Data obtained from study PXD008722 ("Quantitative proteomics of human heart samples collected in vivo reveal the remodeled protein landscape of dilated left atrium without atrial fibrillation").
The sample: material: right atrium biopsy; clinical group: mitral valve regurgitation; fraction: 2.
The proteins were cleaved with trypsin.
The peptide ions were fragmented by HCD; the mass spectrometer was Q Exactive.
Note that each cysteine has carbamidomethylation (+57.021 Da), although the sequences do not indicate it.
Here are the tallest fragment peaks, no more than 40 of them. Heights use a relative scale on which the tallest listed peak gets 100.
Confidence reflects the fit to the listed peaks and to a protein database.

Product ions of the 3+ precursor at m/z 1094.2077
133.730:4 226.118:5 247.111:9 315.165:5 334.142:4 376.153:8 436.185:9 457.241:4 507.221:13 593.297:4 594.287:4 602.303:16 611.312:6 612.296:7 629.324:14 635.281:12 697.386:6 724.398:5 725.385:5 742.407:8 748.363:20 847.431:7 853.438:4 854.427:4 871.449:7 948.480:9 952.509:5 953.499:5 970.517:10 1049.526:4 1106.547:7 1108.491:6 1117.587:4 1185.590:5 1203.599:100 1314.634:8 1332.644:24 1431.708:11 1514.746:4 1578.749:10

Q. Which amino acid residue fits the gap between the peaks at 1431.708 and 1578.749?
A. Difference 147.041, in line with methionine (M) with oxidation (residue mass 147.035).

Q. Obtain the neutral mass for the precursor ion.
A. Subtract 1.00728 from the m/z and multiply the result by 3: 3279.601 Da.

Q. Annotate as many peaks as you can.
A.
ion	m/z
y3 +CEK	436.185
y4 +A	507.221
y5 +Q	635.281
y6 +L	748.363
y7 +V	847.431
y8 +T	948.480
y9 +T	1049.526
y10 +G	1106.547
y11 +P	1203.599
y11^2	602.303
y12 +E	1332.644
y13 +V	1431.708
y14 +M[+15.9949]	1578.749
b4	315.165
b7 +SNL	629.324
b8 +I	742.407
b9 +E	871.449
b10 +V	970.517
b11 +F	1117.587
y11-H2O	1185.590
y11-H2O^2	593.297
y14-CH4SO	1514.746
b3-H2O	226.118
b7-H2O	611.312
b7-NH3	612.296
b8-H2O	724.398
b8-NH3	725.385
b9-H2O	853.438
b9-NH3	854.427
b10-H2O	952.509
b10-NH3	953.499
int(VM[+15.9949])	247.111
int(SVM[+15.9949])	334.142
int(M[+15.9949]VE)	376.153

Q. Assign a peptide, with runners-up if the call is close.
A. ATAASNLIEVFVDGQSVM[+15.9949]VEPGTTVLQACEK 0.99

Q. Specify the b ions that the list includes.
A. b4, b7, b8, b9, b10 and b11.

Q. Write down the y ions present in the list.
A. y3, y4, y5, y6, y7, y8, y9, y10, y11, y12, y13 and y14.

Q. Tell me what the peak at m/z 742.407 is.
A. Ion b8 is the peak at m/z 742.407: the first 8 residues (ATAASNLI), charge 1+.

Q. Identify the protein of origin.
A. NADH-ubiquinone oxidoreductase 75 kDa subunit, mitochondrial (NDUFS1, P28331), residues 25 to 55.